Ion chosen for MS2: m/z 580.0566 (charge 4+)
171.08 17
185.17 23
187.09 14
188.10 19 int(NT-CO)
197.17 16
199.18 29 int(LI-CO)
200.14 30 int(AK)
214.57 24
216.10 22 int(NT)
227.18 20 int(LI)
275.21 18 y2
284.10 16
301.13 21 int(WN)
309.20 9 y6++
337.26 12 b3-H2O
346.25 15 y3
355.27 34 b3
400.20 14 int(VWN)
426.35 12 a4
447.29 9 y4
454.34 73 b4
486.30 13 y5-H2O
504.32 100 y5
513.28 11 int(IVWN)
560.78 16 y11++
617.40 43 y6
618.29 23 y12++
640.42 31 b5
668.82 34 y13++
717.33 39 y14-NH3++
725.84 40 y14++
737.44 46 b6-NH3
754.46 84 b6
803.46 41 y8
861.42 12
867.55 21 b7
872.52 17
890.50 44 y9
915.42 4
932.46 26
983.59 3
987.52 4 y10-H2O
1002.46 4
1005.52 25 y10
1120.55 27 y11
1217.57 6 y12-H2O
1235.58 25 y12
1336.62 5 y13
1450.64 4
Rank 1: KLIVWNINTDDDSGEIGTAKK
Reliability: confident
Taxon: Plasmodium falciparum | Measured neutral mass: 2316.197 Da

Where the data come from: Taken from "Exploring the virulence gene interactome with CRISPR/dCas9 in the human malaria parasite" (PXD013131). Sample organism: Plasmodium falciparum 3D7. Recorded for this sample: strain: 3D7. The digest was prepared with trypsin. Mass spectrometer: Q Exactive HF-X. Fragmentation method: HCD.